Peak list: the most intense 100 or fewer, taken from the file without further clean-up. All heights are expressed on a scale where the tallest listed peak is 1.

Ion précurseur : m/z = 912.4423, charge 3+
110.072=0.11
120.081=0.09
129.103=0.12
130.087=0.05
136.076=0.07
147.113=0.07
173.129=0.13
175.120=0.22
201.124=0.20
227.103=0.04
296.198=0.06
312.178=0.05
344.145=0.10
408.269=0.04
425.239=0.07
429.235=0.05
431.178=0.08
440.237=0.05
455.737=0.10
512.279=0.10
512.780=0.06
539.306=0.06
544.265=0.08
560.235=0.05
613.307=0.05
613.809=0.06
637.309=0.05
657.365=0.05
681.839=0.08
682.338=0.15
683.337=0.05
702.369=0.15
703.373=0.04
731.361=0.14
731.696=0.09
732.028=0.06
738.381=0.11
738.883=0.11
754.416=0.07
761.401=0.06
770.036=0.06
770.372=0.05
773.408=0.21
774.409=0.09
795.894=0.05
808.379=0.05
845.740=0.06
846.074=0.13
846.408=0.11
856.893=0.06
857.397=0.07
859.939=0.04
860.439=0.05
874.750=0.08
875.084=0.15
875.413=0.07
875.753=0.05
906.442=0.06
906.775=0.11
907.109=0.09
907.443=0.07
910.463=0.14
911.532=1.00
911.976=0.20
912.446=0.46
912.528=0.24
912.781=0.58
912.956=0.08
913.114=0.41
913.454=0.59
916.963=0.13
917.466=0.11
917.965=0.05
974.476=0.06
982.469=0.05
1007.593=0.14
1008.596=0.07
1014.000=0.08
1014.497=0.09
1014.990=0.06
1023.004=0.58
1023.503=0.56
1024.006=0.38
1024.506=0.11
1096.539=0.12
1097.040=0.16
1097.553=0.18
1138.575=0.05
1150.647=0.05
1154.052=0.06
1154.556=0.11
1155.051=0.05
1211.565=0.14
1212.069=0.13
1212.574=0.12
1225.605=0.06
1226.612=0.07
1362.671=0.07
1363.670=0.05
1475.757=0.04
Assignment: LSLDDFPDNKDIHSDLHAYVQHR
Confidence in the match: 99%
Lower-ranked matches: none close
Formula: C120H179N35O39; Error: -1.8 ppm; Bonds covered: 22 of 22; Protein: Protein TANC1 (TANC1, Q9C0D5); Position in protein: 645-667; Taxon: Homo sapiens; Observed mass: 2734.305 Da
Peak identities:
mz,ion
913.454,prec³⁺ iso3
1023.004,y17²⁺
912.781,prec³⁺ iso1
1023.503,y17²⁺ iso1
912.446,prec³⁺
913.114,prec³⁺ iso2
1024.006,y17²⁺ iso2
175.120,y1
773.408,y6
201.124,b2
1097.040,y18²⁺ iso1
875.084,y22³⁺ iso1
702.369,y5
1211.565,y20²⁺
910.463,y7
916.963,y15²⁺
1212.069,y20²⁺ iso1
173.129,a2
846.074,y21³⁺ iso1
1212.574,y20²⁺ iso2
1096.539,y18²⁺
738.381,y12²⁺
110.072,imm H
906.775,prec-H2O³⁺ iso1
1024.506,y17²⁺ iso3
1154.556,y19²⁺ iso1
738.883,y12²⁺ iso1
846.408,y21³⁺ iso2
917.466,y15²⁺ iso1
512.279,y8²⁺
455.737,y7²⁺
344.145,int. LDD
1014.497,y17-H2O²⁺ iso1
120.081,imm F
907.109,prec-H2O³⁺ iso2
774.409,y6 iso1
431.178,int. SLDD
681.839,y11²⁺
874.750,y22³⁺
1014.000,y17-H2O²⁺
544.265,b5
907.443,prec-H2O³⁺ iso3
857.397,b15²⁺ iso1
1362.671,y11
1226.612,y10 iso1
136.076,imm Y
875.413,y22³⁺ iso2
296.198,b3-H2O
906.442,prec-H2O³⁺
613.809,y10²⁺ iso1
1225.605,y10
1154.052,y19²⁺
845.740,y21³⁺
974.476,y16²⁺
512.780,y8²⁺ iso1
539.306,y4
856.893,b15²⁺
1014.990,y17-H2O²⁺ iso2
1155.051,y19²⁺ iso2
429.235,b4
917.965,y15²⁺ iso2
312.178,y2
875.753,y22³⁺ iso3
1363.670,y11 iso1
613.307,y10²⁺
860.439,y14²⁺ iso1
683.337,int. PDNKDI
440.237,y3
1138.575,y9
795.894,y13²⁺
859.939,y14²⁺
703.373,y5 iso1
1475.757,y12

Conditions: Sample species: Homo sapiens. Conditions of this sample: material: bladder tissue; method: LC-MS/MS, Q Exactive HF. The proteins underwent trypsin digestion. Fragmented using HCD.